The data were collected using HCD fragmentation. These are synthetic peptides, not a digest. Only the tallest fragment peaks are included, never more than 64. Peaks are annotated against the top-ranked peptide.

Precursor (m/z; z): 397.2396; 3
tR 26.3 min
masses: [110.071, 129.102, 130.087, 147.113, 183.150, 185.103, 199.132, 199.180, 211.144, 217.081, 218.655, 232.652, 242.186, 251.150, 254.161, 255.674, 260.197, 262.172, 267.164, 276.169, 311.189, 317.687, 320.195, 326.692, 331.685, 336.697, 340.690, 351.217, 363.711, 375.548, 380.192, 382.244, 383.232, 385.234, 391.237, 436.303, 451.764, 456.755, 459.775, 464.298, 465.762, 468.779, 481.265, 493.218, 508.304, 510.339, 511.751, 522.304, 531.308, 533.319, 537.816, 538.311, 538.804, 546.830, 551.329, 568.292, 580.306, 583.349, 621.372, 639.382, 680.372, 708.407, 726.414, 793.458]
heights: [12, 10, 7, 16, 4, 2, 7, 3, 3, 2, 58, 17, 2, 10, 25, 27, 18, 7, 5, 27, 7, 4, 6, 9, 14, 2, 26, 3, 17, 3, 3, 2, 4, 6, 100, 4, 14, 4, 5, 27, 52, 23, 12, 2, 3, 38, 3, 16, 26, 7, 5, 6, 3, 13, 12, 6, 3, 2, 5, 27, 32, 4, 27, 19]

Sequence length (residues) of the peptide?
The peptide has 10 residues.

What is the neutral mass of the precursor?
1188.697 Da; that is (m/z − 1.00728) times 3.

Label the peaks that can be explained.
- y1, 147.113
- y2, 260.197
- y3(2+), 199.132
- y4, 510.339
- y4(2+), 255.674
- y5, 639.382
- y5(2+), 320.195
- y6, 726.414
- y6(2+), 363.711
- y8(2+), 468.779
- y9(2+), 546.830
- b2, 254.161
- b3, 351.217
- b4, 464.298
- b4(2+), 232.652
- b5, 551.329
- b5(2+), 276.169
- b6, 680.372
- b6(2+), 340.690
- b7, 793.458
- b8(2+), 465.762
- b9(2+), 522.304
- y1-H2O, 129.102
- y1-NH3, 130.087
- y2-H2O, 242.186
- y5-H2O, 621.372
- y5-H2O(2+), 311.189
- y6-H2O, 708.407
- y8-H2O(2+), 459.775
- b5-H2O, 533.319
- b5-H2O(2+), 267.164
- b6-H2O(2+), 331.685
- b8-H2O(2+), 456.755
- a4, 436.303
- precursor-H2O(3+), 391.237
- internal-PL-CO, 183.150
- internal-PL, 211.144
- internal-SE, 217.081
- internal-LH, 251.150
- internal-ELH, 380.192
- immonium H, 110.071

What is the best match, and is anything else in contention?
PRPLSELHLK - very high, 99%

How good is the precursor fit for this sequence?
theoretical_mz=397.2399; error=-0.8 ppm.

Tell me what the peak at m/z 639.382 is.
m/z 639.382 represents y5, namely the last 5 residues (ELHLK), charge 1+.